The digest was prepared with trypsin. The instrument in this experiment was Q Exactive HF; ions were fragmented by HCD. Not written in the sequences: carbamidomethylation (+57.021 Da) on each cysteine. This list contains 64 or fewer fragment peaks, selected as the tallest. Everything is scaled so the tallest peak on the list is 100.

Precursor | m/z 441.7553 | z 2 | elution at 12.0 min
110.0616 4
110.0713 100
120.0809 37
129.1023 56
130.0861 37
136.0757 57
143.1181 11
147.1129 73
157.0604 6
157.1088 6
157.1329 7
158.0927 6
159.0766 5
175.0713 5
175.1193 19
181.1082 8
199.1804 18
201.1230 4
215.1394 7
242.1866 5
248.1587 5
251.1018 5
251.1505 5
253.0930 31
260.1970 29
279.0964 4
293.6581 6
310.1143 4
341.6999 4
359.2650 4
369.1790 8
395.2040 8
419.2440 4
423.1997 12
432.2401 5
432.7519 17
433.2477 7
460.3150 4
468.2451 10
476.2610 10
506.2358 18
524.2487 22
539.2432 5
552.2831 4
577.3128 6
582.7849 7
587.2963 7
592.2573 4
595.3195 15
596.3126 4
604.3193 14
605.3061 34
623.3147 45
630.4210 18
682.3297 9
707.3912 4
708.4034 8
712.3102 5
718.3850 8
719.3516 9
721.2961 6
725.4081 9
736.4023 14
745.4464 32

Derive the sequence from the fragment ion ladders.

The precursor ion (m/z 441.7553, charge 2+) has a neutral mass of 881.496 Da.

Reading from the C-terminal end, the y series starts at water plus a proton (19.018):
y1 147.1129: +128.0951 = K
y2 260.1970: +113.0841 = L/I
y3 359.2650: +99.0680 = V
y ion 630.4210: +271.1560 = a gap, not read here
y ion 745.4464: +115.0254 = D
How far from the last y ion to MH+? 137.06 = H

Take a proton (1.007) as the start and read the b series from the N-terminus:
b2 253.0930: +252.0857 = maybe D + H; order not shown
b ion 524.2487: +271.1557 = a gap, not read here
b ion 623.3147: +99.0660 = V
b ion 736.4023: +113.0876 = L/I
Whole peptide (MH+, less water) minus the last b ion: 128.09 = K

These singly charged ions give only part of the sequence: HD[271.1557 Da]VLK. Any L could be I.

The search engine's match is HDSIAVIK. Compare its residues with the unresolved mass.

Gap 271.1557 -> SIA (271.153)
The whole peptide comes to 881.497 Da, against 881.496 measured.

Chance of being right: 0.99
Annotation: imm(H) at 110.07, y1-18 at 129.10, y1-17 at 130.09, y1 at 147.11, int(SI) at 201.12, y2-18 at 242.19, b2 at 253.09, y2 at 260.20, y3 at 359.27, parent-18^2 at 432.75, parent-17^2 at 433.25, b5-18 at 506.24, b5 at 524.25, a6 at 595.32, b6-18 at 605.31, b6 at 623.31, y6 at 630.42, a7 at 708.40, b7-18 at 718.39, b7 at 736.40, y7 at 745.45